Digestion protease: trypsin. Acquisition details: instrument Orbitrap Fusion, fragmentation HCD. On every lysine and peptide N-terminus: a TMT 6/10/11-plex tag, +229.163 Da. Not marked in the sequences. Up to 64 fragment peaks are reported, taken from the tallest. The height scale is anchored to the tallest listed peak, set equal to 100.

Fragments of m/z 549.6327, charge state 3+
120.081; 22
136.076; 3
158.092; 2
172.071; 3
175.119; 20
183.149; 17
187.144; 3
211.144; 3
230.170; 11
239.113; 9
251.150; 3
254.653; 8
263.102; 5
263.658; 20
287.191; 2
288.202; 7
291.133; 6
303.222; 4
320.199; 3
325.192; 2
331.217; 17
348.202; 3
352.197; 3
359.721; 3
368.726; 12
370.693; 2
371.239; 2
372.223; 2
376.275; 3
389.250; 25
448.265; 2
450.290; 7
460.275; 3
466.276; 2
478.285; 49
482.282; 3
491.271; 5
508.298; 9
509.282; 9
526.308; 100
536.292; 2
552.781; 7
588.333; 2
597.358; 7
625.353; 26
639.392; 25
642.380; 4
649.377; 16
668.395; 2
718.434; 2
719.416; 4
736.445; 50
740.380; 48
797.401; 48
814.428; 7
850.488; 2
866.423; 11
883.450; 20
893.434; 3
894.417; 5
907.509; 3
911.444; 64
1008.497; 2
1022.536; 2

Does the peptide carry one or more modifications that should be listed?
Negative.

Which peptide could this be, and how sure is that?
1) TFFDGNPIHTLR 0.99

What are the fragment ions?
{"y1+": 175.119, "y2+": 288.202, "y3+": 389.250, "y4+": 526.308, "y4++": 263.658, "y5+": 639.392, "y5++": 320.199, "y6+": 736.445, "y6++": 368.726, "y7+": 850.488, "y8+": 907.509, "y9+": 1022.536, "b1+": 331.217, "b2+": 478.285, "b3+": 625.353, "b4+": 740.380, "b5+": 797.401, "b6+": 911.444, "b7+": 1008.497, "y1-NH3+": 158.092, "y3-H2O+": 371.239, "y3-NH3+": 372.223, "y4-H2O+": 508.298, "y4-NH3+": 509.282, "y4-H2O++": 254.653, "y6-H2O+": 718.434, "y6-NH3+": 719.416, "y6-H2O++": 359.721, "b2-H2O+": 460.275, "b6-H2O+": 893.434, "b6-NH3+": 894.417, "a1+": 303.222, "a2+": 450.290, "a3+": 597.358, "a6+": 883.450, "internal-GN": 172.071, "internal-PI-CO": 183.149, "internal-PI": 211.144, "internal-HT": 239.113, "internal-IH": 251.150, "internal-FD": 263.102, "internal-PIH": 348.202, "internal-IHT": 352.197, "immonium F": 120.081, "intact tag": 230.170}

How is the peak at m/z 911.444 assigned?
The signal at m/z 911.444 corresponds to b6+, namely the first 6 residues (TFFDGN), charge 1+.

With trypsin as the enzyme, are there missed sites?
No, none.

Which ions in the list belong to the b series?
b1, b2, b3, b4, b5, b6 and b7.

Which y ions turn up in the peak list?
y1, y2, y3, y4, y5, y6, y7, y8 and y9.